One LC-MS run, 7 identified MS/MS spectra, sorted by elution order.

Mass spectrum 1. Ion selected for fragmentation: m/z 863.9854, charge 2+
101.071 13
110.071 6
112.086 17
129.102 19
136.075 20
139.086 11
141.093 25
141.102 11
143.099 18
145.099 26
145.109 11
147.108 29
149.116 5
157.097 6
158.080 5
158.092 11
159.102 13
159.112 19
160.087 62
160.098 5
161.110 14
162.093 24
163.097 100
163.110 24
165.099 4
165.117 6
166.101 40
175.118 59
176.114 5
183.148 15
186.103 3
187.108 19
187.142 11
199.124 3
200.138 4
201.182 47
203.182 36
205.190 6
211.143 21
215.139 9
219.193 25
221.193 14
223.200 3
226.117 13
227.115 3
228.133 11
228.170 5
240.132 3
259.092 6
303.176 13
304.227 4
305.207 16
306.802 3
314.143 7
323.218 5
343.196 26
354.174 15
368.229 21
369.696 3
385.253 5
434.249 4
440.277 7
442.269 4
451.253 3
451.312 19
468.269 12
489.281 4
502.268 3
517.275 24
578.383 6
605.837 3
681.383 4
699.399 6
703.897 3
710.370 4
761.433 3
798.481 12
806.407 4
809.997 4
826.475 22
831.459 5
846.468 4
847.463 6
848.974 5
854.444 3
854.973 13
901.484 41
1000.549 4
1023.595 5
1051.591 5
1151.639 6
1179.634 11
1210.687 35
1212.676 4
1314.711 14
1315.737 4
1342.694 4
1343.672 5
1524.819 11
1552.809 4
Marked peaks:
175.118 y1 +R
385.253 y3 +PI
901.484 y7
451.253 y7 2+
1000.549 y8 +V
1210.687 y10 +PL
187.108 b2 +SV
517.275 b5 +SSR
826.475 b8 +PLV
1051.591 b10 +PQ
1179.634 b11 +Q
1342.694 b12 +Y
158.092 y1-NH3
368.229 y3-NH3
710.370 b7-NH3
159.112 a2
798.481 a8
1023.595 a10
1314.711 a12
854.973 parent-H2O 2+
354.174 int(PQQ)
101.071 Imm-Q
112.086 Imm-R-NH3
136.075 Imm-Y
Suggested sequence: SVSSRPLVPQQYPIR
Probability correct: 0.99
Alternatives: none found
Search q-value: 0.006
Protein's organism: Microcystis aeruginosa
Residues whose order the peaks leave open: S1-V2, S3-R5, P6-L7, P9-Q10, P13-I14

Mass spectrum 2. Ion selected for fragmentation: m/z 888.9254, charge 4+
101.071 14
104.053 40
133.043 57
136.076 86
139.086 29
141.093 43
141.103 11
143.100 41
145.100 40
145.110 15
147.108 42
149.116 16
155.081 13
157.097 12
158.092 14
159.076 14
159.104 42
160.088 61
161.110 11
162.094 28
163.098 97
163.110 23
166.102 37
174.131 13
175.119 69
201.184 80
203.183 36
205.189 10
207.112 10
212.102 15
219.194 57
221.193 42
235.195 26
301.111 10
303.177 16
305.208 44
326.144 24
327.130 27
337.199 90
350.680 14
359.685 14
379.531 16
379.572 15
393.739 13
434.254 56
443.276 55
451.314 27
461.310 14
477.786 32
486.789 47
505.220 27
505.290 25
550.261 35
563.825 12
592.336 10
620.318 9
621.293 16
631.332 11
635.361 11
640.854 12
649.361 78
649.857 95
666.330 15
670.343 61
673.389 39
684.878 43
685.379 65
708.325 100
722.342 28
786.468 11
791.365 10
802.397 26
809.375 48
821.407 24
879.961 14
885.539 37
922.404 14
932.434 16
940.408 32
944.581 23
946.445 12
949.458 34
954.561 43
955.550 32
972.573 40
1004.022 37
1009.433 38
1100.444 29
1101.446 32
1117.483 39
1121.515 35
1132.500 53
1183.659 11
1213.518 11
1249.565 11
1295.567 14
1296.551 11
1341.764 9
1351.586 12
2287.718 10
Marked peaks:
175.119 y1 +R
550.261 y5
621.293 y6 +A
708.325 y7 +S
821.407 y8 +I
949.458 y9 +Q
1121.515 y11 +GD
1249.565 y12 +Q
1004.022 y16 2+
434.254 b1 +(+304.21)-E
505.290 b2 +A
722.342 b4 +GC(+57.02)
809.375 b5 +S
940.408 b6 +M
1100.444 b7 +C(+57.02)
1213.518 b8 +L
158.092 y1-NH3
932.434 y9-NH3
791.365 b5-H2O
922.404 b6-H2O
301.111 int(QGD)
327.130 int(NPD)
101.071 Imm-Q
104.053 Imm-M
133.043 Imm-C(cam)
1101.446 b7 13C
Suggested sequence: (+304.21)-EAGC(+57.02)SMC(+57.02)LAM(+15.99)NPDK(+304.21)LQGDQISASSSNR isolated at M+1
Probability correct: 0.90
Alternatives: (+304.21)-EAGC(+57.02)SMC(+57.02)LAM(+15.99)N(+0.98)PDK(+304.21)LQGDQISASSSNR [0.05]
Deamidation and a 13C precursor both add about 1 Da.
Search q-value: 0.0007
Protein's organism: Microcystis aeruginosa
Residues whose order the peaks leave open: G3-C4, A9-N11, P12-L15, G17-D18, S23-N26

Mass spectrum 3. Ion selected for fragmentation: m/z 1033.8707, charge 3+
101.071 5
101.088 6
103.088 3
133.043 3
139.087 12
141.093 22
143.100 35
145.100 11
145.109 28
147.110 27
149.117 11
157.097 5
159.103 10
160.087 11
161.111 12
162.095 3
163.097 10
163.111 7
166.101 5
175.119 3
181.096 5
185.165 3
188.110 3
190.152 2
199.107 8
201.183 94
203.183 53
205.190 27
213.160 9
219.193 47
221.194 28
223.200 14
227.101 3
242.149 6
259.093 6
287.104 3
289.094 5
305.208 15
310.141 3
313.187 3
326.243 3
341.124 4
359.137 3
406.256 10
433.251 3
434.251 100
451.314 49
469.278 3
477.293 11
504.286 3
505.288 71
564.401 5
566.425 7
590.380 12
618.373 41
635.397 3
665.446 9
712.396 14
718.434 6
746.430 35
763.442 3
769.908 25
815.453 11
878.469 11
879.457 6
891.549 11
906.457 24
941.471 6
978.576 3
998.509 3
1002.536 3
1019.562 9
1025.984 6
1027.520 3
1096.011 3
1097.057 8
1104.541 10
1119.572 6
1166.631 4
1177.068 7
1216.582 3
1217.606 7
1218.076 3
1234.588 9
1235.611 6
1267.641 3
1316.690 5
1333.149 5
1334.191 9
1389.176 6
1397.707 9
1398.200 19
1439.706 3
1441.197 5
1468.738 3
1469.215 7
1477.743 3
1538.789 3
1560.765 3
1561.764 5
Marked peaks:
451.314 y1 +K(+304.21)
564.401 y2 +L
665.446 y3 +T
891.549 y5 +PE
978.576 y6 +S
1166.631 y8 +GM
712.396 y10 2+ +RT
1538.789 y11 +D
769.908 y11 2+
941.471 y14 2+ +VED
1097.057 y17 2+ +PTL
1177.068 y18 2+ +C(+57.02)
1333.149 y21 2+ +ALQ
434.251 b1 +(+304.21)-E
505.288 b2 +A
618.373 b3 +L
746.430 b4 +Q
906.457 b5 +C(+57.02)
1316.690 b9
1560.765 b11 +ED
1104.541 b17 2+
1096.011 b17-NH3 2+
406.256 a1
477.293 a2
590.380 a3
718.434 a4
878.469 a5
1027.520 parent-H2O 3+
313.187 int(ALQ)
341.124 int(C(+57.02)PT-H2O)
359.137 int(C(+57.02)PT)
101.071 Imm-Q
133.043 Imm-C(cam)
305.208 tag ion
1561.764 b11 13C
Suggested sequence: (+304.21)-EALQC(+57.02)PTLVEDDRTGMSPETLK(+304.21) isolated at M+1
Probability correct: 0.99
Alternatives: none found
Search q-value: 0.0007
Protein's organism: Microcystis aeruginosa
Residues whose order the peaks leave open: P6-L8, E10-D11, R13-T14, G15-M16, P18-E19

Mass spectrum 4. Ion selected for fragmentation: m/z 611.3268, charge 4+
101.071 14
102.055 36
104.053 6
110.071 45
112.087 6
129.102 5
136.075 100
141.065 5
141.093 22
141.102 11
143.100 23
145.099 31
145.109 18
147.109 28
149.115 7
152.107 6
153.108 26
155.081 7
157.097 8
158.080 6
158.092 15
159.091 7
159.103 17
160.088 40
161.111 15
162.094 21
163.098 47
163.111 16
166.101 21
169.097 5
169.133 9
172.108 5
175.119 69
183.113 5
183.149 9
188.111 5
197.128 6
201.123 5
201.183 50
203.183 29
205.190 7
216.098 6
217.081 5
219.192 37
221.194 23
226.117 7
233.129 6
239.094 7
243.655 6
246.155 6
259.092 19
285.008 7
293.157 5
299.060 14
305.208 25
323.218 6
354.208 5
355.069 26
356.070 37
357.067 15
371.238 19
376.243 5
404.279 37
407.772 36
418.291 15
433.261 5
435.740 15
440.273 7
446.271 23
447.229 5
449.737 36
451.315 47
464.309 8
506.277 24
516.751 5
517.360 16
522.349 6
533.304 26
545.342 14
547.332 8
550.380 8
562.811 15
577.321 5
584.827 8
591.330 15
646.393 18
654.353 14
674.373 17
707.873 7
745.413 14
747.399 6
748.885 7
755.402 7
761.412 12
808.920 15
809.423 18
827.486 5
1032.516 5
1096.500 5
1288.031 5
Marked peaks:
175.119 y1 +R
246.155 y2 +A
446.271 y4 +SL
545.342 y5 +V
674.373 y6 +E
745.413 y7 +A
761.412 b4
449.737 b5 2+ +H
506.277 b6 2+ +L
591.330 b8 2+ +LG
158.092 y1-NH3
707.873 b10-NH3 2+
1032.516 b16-H2O 2+
101.071 Imm-Q
102.055 Imm-E
110.071 Imm-H
112.087 Imm-R-NH3
136.075 Imm-Y
Suggested sequence: (+304.21)-QEQAHLLGYSTYAEVSLAR isolated at M+2
Probability correct: 0.99
Alternatives: none found
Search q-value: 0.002
Protein's organism: Microcystis aeruginosa
Residues whose order the peaks leave open: Q1-A4, L7-G8, Y9-Y12, S16-L17

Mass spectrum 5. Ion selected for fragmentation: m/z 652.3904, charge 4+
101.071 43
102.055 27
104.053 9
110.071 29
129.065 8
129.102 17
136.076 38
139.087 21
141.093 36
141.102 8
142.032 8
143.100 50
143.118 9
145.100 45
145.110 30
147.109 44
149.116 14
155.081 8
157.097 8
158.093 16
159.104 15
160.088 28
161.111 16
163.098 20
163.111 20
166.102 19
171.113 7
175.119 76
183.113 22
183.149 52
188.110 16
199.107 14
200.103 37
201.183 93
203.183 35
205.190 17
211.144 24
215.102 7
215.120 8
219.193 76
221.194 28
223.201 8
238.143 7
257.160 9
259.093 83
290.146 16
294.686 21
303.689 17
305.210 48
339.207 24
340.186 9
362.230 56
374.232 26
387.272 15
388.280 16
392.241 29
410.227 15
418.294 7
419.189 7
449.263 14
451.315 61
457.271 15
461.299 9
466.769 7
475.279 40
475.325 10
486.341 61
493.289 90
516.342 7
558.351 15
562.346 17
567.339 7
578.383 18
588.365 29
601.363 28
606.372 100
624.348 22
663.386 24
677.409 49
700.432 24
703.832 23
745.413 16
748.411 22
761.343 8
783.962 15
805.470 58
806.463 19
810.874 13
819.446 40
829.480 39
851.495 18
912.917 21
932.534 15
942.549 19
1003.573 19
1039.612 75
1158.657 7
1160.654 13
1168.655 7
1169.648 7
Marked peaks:
175.119 y1 +R
387.272 y3 +IV
486.341 y4 +V
601.363 y5 +D
700.432 y6 +V
829.480 y7 +E
942.549 y8 +I
1039.612 y9 +P
1168.655 y10 +E
851.495 y12 2+ +TK(+304.21)
392.241 b1 +(+304.21)-S
493.289 b2 +T
606.372 b3 +I
677.409 b4 +A
805.470 b5 +Q
783.962 b9 2+
158.093 y1-NH3
257.160 y2-NH3
475.279 b2-H2O
588.365 b3-H2O
578.383 a3
340.186 int(EPI)
101.071 Imm-Q
102.055 Imm-E
305.210 tag ion
1169.648 y10 13C
Suggested sequence: (+304.21)-STIAQVTK(+304.21)EPIEVDVIVR isolated at M+1
Probability correct: 0.99
Alternatives: none found
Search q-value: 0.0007
Protein's organism: Microcystis aeruginosa
Residues whose order the peaks leave open: T7-K8, I16-V17

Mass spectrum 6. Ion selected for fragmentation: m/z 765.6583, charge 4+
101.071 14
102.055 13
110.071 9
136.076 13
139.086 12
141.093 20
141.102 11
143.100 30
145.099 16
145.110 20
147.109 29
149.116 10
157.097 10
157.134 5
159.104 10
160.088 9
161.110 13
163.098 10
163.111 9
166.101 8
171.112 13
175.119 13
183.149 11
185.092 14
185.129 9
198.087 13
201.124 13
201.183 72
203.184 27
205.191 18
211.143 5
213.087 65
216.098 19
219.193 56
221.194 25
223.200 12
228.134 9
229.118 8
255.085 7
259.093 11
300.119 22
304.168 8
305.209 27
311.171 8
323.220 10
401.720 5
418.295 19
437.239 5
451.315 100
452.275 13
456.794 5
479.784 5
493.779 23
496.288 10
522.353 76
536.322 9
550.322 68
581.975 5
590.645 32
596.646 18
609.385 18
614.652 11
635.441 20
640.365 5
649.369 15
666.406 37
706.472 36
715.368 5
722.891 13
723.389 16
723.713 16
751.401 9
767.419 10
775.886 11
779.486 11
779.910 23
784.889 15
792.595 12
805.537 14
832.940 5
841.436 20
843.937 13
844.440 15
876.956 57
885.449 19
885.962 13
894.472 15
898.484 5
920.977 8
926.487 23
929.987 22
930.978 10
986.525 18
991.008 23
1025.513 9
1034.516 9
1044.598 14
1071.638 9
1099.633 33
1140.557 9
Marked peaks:
451.315 y1 +K(+304.21)
522.353 y2 +A
609.385 y3 +S
666.406 y4 +G
779.486 y5 +L
496.288 y7 2+ +PD
452.275 b1 +(+304.21)-F
767.419 b4 +SLD
784.889 b11 2+
841.436 b12 2+ +L
876.956 b13 2+ +A
926.487 b14 2+ +V
991.008 b15 2+ +E
1034.516 b16 2+ +S
1140.557 b18 2+ +PD
775.886 b11-H2O 2+
1025.513 b16-H2O 2+
198.087 int(GSA-H2O)
216.098 int(GSA)
300.119 int(SPD)
102.055 Imm-E
305.209 tag ion
Suggested sequence: (+304.21)-FSLDSENDRLSLAVESPDLGSAK(+304.21) isolated at M+1
Probability correct: 0.99
Alternatives: none found
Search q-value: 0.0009
Protein's organism: Microcystis aeruginosa
Residues whose order the peaks leave open: S2-D4, S5-S11, P17-D18

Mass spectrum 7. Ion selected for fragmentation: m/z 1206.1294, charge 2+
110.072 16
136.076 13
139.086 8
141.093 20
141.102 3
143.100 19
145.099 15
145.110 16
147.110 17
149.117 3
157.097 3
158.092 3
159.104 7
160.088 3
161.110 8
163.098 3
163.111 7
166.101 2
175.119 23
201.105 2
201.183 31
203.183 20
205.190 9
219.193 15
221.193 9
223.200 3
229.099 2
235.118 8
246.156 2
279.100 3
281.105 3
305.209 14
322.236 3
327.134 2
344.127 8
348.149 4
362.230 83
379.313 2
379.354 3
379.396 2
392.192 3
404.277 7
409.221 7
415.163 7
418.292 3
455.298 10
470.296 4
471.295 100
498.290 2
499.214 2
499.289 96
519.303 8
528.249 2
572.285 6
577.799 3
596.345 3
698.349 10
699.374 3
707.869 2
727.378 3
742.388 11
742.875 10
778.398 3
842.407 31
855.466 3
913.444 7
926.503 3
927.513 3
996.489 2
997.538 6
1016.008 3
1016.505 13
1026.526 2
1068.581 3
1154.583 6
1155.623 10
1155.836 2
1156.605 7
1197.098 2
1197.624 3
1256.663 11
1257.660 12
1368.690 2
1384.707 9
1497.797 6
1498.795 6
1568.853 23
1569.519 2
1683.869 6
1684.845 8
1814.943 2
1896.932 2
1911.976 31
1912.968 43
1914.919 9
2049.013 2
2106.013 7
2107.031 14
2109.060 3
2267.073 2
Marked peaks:
175.119 y1 +R
246.156 y2 +A
409.221 y3 +Y
572.285 y4 +Y
742.388 y6 +GL
855.466 y7 +L
926.503 y8 +A
997.538 y9 +A
1068.581 y10 +A
1155.623 y11 +S
1256.663 y12 +T
1384.707 y13 +Q
1497.797 y14 +L
1568.853 y15 +A
1683.869 y16 +D
1814.943 y17 +M
1911.976 y18 +P
2049.013 y19 +H
362.230 b1 +(+304.21)-G
499.289 b2 +H
596.345 b3 +P
727.378 b4 +M
842.407 b5 +D
913.444 b6 +A
1026.526 b7 +L
1154.583 b8 +Q
742.875 b12 2+
778.398 b13 2+ +A
158.092 y1-NH3
392.192 y3-NH3
1016.008 y19-H2O 2+
1016.505 y19-NH3 2+
698.349 b11-H2O 2+
471.295 a2
1197.098 parent-NH3 2+
201.105 int(PM-CO)
229.099 int(PM)
235.118 int(HP)
327.134 int(YY)
344.127 int(PMD)
415.163 int(PMDA)
528.249 int(PMDAL)
110.072 Imm-H
136.076 Imm-Y
927.513 y8 13C
1257.660 y12 13C
1498.795 y14 13C
1912.968 y18 13C
Suggested sequence: (+304.21)-GHPMDALQTSAAALGLYYAR isolated at M+1
Probability correct: 0.99
Alternatives: none found
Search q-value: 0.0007
Protein's organism: Microcystis aeruginosa
Residues whose order the peaks leave open: G15-L16

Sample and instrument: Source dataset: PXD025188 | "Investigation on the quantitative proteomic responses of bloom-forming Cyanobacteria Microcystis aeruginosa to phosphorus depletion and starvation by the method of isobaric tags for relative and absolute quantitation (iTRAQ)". The sample is from Microcystis aeruginosa. The study asks how phosphorus limitation changes the proteome of the bloom-forming cyanobacterium Microcystis aeruginosa FACHB-905 and its microcystin production. Cultures were grown for 7 days at 5.4, 0.054 or 0 mg/L phosphorus, and biological replicates were combined in one 8-plex iTRAQ experiment. The runs are the 15 SCX fractions of that single labelled mixture. Cells ground in liquid nitrogen, TCA/acetone precipitation, SDT lysis, FASP trypsin digestion, 8-plex iTRAQ labelling, pooled, SCX fractionation into 15 fractions, C18 nanoLC-MS/MS (60 min) on Q Exactive, positive mode, top-10 HCD. Experimental condition: strain: FACHB-905; material: cells; medium: BG-11 with varied phosphorus; time: 7 days; mixed conditions: phosphorus 5.4 mg/L (2 replicates), 0.054 mg/L (3 replicates), 0 mg/L (3 replicates); fraction: SCX fraction 10. Digestion enzyme: trypsin. The measurements used Q Exactive HF as the mass spectrometer and HCD for fragmentation.